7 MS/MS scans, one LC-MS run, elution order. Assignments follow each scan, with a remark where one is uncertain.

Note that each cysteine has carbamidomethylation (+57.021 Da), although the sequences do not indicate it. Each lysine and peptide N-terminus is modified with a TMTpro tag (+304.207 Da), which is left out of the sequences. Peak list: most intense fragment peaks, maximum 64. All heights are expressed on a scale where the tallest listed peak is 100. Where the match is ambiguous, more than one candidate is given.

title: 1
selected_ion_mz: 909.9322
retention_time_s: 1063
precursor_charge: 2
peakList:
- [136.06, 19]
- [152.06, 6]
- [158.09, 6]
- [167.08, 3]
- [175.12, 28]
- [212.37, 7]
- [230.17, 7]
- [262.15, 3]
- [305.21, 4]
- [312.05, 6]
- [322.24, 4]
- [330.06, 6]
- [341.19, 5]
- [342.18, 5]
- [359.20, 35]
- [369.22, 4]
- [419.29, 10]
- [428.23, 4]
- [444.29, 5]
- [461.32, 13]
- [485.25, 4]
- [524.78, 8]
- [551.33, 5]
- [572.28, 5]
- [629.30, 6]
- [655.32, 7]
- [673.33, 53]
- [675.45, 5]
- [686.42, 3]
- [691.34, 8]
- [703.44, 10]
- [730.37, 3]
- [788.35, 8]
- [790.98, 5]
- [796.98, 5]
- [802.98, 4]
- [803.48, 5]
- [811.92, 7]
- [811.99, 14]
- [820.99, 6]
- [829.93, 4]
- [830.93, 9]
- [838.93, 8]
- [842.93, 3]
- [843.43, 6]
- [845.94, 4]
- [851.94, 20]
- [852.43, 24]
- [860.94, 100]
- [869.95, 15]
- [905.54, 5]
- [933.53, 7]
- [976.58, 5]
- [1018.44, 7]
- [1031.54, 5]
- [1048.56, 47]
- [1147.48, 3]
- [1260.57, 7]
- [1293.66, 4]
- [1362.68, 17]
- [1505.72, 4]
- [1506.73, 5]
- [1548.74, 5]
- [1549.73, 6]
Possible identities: {"RLETEDTSGS(ph)PSR": "very high, 99%"}
Monoisotopic mass: 1817.8481 Da | Precursor mass error: +0.9 ppm | Explained intensity: 60% | Protein: Lamin-B2 (Lmnb2, P21619)
What each peak is: 175.12 -> y1 +R | 262.15 -> y2 +S | 359.20 -> y3 +P | 461.32 -> b1 +R | 703.44 -> b3 +LE | 933.53 -> b5 +TE | 1048.56 -> b6 +D | 524.78 -> b6²⁺ | 1293.66 -> b9 +TSG | 158.09 -> y1-NH3 | 341.19 -> y3-H2O | 342.18 -> y3-NH3 | 428.23 -> y4-H3PO4 | 485.25 -> y5-H3PO4 | 572.28 -> y6-H3PO4 | 673.33 -> y7-H3PO4 | 788.35 -> y8-H3PO4 | 1018.44 -> y10-H3PO4 | 1147.48 -> y11-H3PO4 | 1260.57 -> y12-H3PO4 | 686.42 -> b3-NH3 | 1031.54 -> b6-NH3 | 1362.68 -> b10-H3PO4 | 730.37 -> b11-H3PO4²⁺ | 675.45 -> a3 | 905.54 -> a5 | 860.94 -> prec-H3PO4²⁺ | 305.21 -> whole tag

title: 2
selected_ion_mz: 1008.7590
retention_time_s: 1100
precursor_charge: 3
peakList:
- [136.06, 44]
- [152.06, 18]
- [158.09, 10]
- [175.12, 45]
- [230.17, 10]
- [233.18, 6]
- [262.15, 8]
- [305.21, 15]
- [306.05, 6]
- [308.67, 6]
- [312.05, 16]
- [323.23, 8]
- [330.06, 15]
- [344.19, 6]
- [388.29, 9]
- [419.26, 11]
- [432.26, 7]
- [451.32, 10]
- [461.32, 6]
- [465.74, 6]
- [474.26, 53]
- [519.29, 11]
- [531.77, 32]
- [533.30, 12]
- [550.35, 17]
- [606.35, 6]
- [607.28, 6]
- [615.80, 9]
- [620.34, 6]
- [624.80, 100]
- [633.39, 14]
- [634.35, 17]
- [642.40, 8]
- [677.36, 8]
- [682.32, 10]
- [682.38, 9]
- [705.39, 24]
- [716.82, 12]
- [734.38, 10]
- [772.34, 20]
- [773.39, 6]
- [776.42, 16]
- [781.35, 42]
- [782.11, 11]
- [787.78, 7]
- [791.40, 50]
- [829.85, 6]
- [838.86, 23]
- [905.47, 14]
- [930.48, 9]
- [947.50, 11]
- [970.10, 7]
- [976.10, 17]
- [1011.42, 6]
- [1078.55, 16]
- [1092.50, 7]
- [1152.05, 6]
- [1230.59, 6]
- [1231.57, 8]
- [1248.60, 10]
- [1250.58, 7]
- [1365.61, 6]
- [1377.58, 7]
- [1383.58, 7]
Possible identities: {"NNTAADTEDEES(ph)DGEDRGGGTSGSLR": "high, 90%", "NNTAADTEEDES(ph)DGEDRGGGTSGSLR": "very low, 5%"}
The order of two neighbouring residues is in doubt.
Monoisotopic mass: 3023.2550 Da | Precursor mass error: +0.1 ppm | Explained intensity: 61% | Protein: Nipped-B-like protein (Nipbl, Q6KCD5)
What each peak is (first sequence): 175.12 -> y1 +R | 432.26 -> y4 +GSL | 519.29 -> y5 +S | 620.34 -> y6 +T | 677.36 -> y7 +G | 734.38 -> y8 +G | 791.40 -> y9 +G | 947.50 -> y10 +R | 474.26 -> y10²⁺ | 531.77 -> y11²⁺ +D | 1248.60 -> y13 +GE | 624.80 -> y13²⁺ | 682.32 -> y14²⁺ +D | 419.26 -> b1 +N | 533.30 -> b2 +N | 634.35 -> b3 +T | 705.39 -> b4 +A | 776.42 -> b5 +A | 1365.61 -> b10 | 158.09 -> y1-NH3 | 773.39 -> y9-H2O | 930.48 -> y10-NH3 | 465.74 -> y10-NH3²⁺ | 1230.59 -> y13-H2O | 1231.57 -> y13-NH3 | 615.80 -> y13-H2O²⁺ | 716.82 -> y15-H3PO4²⁺ | 781.35 -> y16-H3PO4²⁺ | 606.35 -> a3 | 976.10 -> prec-H3PO4³⁺ | 305.21 -> whole tag

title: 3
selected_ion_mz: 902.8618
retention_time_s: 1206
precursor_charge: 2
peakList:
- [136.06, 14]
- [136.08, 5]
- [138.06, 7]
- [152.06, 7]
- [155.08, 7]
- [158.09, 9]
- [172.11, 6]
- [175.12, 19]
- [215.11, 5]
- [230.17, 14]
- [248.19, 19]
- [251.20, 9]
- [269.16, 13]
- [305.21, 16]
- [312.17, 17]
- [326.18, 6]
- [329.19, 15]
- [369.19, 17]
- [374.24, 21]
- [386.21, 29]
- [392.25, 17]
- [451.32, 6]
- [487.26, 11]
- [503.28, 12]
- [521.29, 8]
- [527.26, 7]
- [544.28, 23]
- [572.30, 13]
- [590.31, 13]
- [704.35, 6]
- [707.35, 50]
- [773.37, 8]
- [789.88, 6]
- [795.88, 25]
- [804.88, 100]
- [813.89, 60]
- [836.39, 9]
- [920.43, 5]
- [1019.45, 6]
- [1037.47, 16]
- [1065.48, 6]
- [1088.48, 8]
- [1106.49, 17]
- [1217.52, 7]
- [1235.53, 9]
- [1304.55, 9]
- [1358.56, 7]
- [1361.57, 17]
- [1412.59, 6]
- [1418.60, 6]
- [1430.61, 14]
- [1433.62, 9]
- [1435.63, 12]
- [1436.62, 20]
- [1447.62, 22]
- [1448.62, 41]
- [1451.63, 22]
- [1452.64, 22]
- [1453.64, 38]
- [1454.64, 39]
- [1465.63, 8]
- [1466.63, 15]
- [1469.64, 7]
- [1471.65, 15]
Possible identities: {"S(ph)ESGGS(ph)EYGTGPGR": "low, 50%", "SES(ph)GGS(ph)EYGTGPGR": "low, 45%"}
The site of the modification is ambiguous.
Protein: Chromodomain helicase DNA binding protein 3 (Chd3, B1AR17)
What each peak is (first sequence): 175.12 -> y1 +R | 329.19 -> y3 +PG | 386.21 -> y4 +G | 487.26 -> y5 +T | 544.28 -> y6 +G | 707.35 -> y7 +Y | 836.39 -> y8 +E | 158.09 -> y1-NH3 | 215.11 -> y2-NH3 | 312.17 -> y3-NH3 | 369.19 -> y4-NH3 | 527.26 -> y6-NH3 | 1019.45 -> y11-H3PO4 | 1106.49 -> y12-H3PO4 | 1235.53 -> y13-H3PO4 | 503.28 -> b2-H3PO4 | 590.31 -> b3-H3PO4 | 704.35 -> b5-H3PO4 | 136.08 -> immonium Y | 305.21 -> whole tag

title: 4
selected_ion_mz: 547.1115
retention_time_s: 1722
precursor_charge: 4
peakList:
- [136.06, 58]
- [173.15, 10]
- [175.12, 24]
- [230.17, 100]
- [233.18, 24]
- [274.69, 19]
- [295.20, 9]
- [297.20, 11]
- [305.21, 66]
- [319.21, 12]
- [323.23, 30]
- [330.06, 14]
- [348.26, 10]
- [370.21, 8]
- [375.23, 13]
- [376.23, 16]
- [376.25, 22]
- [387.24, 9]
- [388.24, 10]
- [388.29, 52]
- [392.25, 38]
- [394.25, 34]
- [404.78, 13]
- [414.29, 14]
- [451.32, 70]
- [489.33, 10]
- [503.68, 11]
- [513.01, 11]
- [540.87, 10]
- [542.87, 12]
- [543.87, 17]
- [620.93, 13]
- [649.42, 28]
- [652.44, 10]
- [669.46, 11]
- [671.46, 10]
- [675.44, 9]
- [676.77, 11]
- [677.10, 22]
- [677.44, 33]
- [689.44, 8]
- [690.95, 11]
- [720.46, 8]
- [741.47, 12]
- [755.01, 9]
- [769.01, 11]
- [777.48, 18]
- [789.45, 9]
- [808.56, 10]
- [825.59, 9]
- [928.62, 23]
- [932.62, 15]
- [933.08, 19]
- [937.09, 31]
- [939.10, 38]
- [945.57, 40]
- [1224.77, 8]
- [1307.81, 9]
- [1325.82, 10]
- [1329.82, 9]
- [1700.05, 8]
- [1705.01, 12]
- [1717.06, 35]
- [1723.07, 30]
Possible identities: {"AKKPAGATPK": "very high, 99%"}
Monoisotopic mass: 2184.4100 Da | Precursor mass error: +3.1 ppm | Explained intensity: 30%
What each peak is: 451.32 -> y1 +K | 274.69 -> y2²⁺ +P | 649.42 -> y3 +T | 720.46 -> y4 +A | 777.48 -> y5 +G | 945.57 -> y7 +PA | 689.44 -> y8²⁺ +K | 376.25 -> b1 +A | 808.56 -> b2 +K | 404.78 -> b2²⁺ | 620.93 -> b3²⁺ +K | 414.29 -> b3³⁺ | 669.46 -> b4²⁺ +P | 489.33 -> b6³⁺ +AG | 769.01 -> b7²⁺ +A | 513.01 -> b7³⁺ | 348.26 -> a1 | 305.21 -> whole tag

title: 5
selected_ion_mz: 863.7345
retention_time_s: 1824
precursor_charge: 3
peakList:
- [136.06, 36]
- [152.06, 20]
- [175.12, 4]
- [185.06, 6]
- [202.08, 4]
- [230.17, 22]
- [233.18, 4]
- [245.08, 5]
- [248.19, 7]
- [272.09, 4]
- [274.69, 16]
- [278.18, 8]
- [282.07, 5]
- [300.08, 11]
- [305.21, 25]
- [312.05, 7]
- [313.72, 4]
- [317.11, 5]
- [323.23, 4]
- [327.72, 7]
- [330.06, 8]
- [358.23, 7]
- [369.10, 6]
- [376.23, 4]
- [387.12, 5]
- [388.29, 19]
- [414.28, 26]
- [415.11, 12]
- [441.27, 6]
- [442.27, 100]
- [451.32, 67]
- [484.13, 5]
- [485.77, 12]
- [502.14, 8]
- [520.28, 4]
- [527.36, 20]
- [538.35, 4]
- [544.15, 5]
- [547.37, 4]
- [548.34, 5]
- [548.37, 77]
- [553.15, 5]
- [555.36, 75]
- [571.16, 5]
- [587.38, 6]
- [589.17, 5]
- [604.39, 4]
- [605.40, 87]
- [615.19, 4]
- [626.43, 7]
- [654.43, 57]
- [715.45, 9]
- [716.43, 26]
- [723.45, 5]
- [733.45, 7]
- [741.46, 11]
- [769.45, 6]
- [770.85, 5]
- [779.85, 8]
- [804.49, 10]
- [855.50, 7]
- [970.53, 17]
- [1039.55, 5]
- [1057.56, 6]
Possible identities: {"HIVSNDS(ph)SDSDDEAQGPK": "very low, 30%", "HIVSNDSSDS(ph)DDEAQGPK": "very low, 30%", "HIVSNDSS(ph)DSDDEAQGPK": "very low, 25%"}
The site of the modification is ambiguous.
Protein: Cytosolic phospholipase A2 (Pla2g4a, P47713)
What each peak is (first sequence): 451.32 -> y1 +K | 548.37 -> y2 +P | 274.69 -> y2²⁺ | 605.40 -> y3 +G | 733.45 -> y4 +Q | 804.49 -> y5 +A | 442.27 -> b1 +H | 555.36 -> b2 +I | 278.18 -> b2²⁺ | 654.43 -> b3 +V | 327.72 -> b3²⁺ | 741.46 -> b4 +S | 855.50 -> b5 +N | 970.53 -> b6 +D | 485.77 -> b6²⁺ | 587.38 -> y3-H2O | 715.45 -> y4-H2O | 716.43 -> y4-NH3 | 723.45 -> b4-H2O | 1039.55 -> b7-H3PO4 | 520.28 -> b7-H3PO4²⁺ | 779.85 -> b12-H3PO4²⁺ | 414.28 -> a1 | 527.36 -> a2 | 626.43 -> a3 | 202.08 -> internal-SN | 245.08 -> internal-DE | 317.11 -> internal-SND | 305.21 -> whole tag

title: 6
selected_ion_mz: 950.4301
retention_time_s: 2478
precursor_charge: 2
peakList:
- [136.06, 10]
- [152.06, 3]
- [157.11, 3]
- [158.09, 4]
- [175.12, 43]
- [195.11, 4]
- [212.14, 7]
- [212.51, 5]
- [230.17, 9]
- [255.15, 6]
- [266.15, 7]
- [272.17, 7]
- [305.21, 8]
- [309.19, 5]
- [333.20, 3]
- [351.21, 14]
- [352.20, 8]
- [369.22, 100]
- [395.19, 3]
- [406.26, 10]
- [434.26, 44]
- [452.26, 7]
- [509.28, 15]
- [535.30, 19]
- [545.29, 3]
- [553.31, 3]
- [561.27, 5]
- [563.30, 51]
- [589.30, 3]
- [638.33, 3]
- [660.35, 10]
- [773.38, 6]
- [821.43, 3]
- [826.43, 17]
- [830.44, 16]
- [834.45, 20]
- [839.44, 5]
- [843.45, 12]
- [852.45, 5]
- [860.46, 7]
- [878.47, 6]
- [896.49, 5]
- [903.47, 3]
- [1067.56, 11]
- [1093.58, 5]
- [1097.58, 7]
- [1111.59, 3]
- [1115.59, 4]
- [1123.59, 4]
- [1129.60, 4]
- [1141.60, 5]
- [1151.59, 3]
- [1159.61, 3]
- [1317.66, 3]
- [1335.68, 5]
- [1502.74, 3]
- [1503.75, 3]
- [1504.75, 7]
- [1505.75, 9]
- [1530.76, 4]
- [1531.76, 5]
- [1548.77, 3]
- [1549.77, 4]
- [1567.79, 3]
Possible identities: {"EEPPS(ph)PVETT(ph)PPR": "high, 95%"}
Monoisotopic mass: 1898.8389 Da | Precursor mass error: +3.6 ppm | Explained intensity: 59% | Protein: Lysine-specific demethylase PHF2 (Phf2, Q9WTU0)
What each peak is: 175.12 -> y1 +R | 272.17 -> y2 +P | 369.22 -> y3 +P | 434.26 -> b1 +E | 563.30 -> b2 +E | 660.35 -> b3 +P | 157.11 -> y1-H2O | 158.09 -> y1-NH3 | 255.15 -> y2-NH3 | 351.21 -> y3-H2O | 352.20 -> y3-NH3 | 452.26 -> y4-H3PO4 | 553.31 -> y5-H3PO4 | 878.47 -> y8-H3PO4 | 545.29 -> b2-H2O | 826.43 -> b5-H3PO4 | 1151.59 -> b8-H3PO4 | 406.26 -> a1 | 535.30 -> a2 | 195.11 -> internal-PP | 305.21 -> whole tag

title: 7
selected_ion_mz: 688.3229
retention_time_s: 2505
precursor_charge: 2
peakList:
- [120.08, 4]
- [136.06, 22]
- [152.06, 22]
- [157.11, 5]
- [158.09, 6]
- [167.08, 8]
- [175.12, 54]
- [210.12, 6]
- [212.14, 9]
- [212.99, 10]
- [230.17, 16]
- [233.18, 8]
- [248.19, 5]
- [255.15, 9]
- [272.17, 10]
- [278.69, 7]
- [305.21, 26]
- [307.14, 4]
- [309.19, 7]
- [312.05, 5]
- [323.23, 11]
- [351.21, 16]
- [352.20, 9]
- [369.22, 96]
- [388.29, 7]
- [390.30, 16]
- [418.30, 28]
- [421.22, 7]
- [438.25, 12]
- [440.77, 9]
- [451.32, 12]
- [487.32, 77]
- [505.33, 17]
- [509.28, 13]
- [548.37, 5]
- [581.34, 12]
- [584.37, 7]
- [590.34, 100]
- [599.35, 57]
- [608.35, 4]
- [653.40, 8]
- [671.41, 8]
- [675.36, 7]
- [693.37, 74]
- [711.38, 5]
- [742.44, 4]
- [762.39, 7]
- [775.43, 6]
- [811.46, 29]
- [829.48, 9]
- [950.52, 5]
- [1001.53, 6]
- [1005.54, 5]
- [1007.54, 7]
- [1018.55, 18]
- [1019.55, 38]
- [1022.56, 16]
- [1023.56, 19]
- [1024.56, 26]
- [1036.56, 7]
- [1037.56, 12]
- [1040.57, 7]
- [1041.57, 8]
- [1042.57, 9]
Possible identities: {"LS(ph)PSAS(ph)PPR": "high, 90%", "LSPS(ph)AS(ph)PPR": "very low, 5%"}
The site of the modification is ambiguous.
Monoisotopic mass: 1374.6270 Da | Precursor mass error: +3.1 ppm | Explained intensity: 43% | Protein: Serine/arginine repetitive matrix protein 1 (Srrm1, Q52KI8)
What each peak is (first sequence): 175.12 -> y1 +R | 272.17 -> y2 +P | 369.22 -> y3 +P | 418.30 -> b1 +L | 157.11 -> y1-H2O | 158.09 -> y1-NH3 | 255.15 -> y2-NH3 | 351.21 -> y3-H2O | 352.20 -> y3-NH3 | 438.25 -> y4-H3PO4 | 509.28 -> y5-H3PO4 | 693.37 -> y7-H3PO4 | 487.32 -> b2-H3PO4 | 584.37 -> b3-H3PO4 | 671.41 -> b4-H3PO4 | 742.44 -> b5-H3PO4 | 390.30 -> a1 | 305.21 -> whole tag

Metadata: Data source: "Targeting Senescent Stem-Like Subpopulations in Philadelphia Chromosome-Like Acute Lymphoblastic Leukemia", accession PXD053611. Species of origin: Mus musculus. The study looks for mechanisms of therapeutic escape in CRLF2-rearranged Ph-like acute lymphoblastic leukemia patient-derived xenografts treated in vivo with the JAK inhibitor ruxolitinib. Leukemia cells harvested at five treatment timepoints from two xenograft models were combined in one TMT16 phosphoproteomics pool. The pool was fractionated, and each run is one fraction. The sample: run type: fraction series; material: leukemia cells from xenograft; health: CRLF2-rearranged Ph-like B-cell acute lymphoblastic leukemia; treatment: ruxolitinib in vivo; extract: TiO2 phosphopeptide enrichment; mixed channels: ruxolitinib 0, 3, 7, 28, 56 days in two xenograft models; fraction: 3. Digestion of the proteins employed trypsin. How were the spectra acquired? On Q Exactive HF, using HCD.